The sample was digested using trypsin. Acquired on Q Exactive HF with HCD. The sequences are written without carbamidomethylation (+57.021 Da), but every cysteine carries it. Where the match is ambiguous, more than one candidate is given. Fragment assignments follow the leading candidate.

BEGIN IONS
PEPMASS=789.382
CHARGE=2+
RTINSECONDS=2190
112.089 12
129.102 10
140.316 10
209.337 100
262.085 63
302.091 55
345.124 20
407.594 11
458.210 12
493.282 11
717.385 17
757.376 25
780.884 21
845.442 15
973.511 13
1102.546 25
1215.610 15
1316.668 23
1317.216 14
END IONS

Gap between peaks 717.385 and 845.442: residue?
The residue matching the gap of 128.057 is glutamine (Q), residue mass 128.059.

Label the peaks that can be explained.
- y6, 717.385
- y7, 845.442
- y8, 973.511
- y9, 1102.546
- y10, 1215.610
- y11, 1316.668
- b2, 262.085
- y1-H2O, 129.102
- b3-H2O, 345.124
- b4-H2O, 458.210
- precursor-CH4SO^2+, 757.376
- precursor-NH3^2+, 780.884

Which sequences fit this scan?
* NM[Oxidation]TIEQQADEVRK (high)

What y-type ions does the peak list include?
y6, y7, y8, y9, y10 and y11.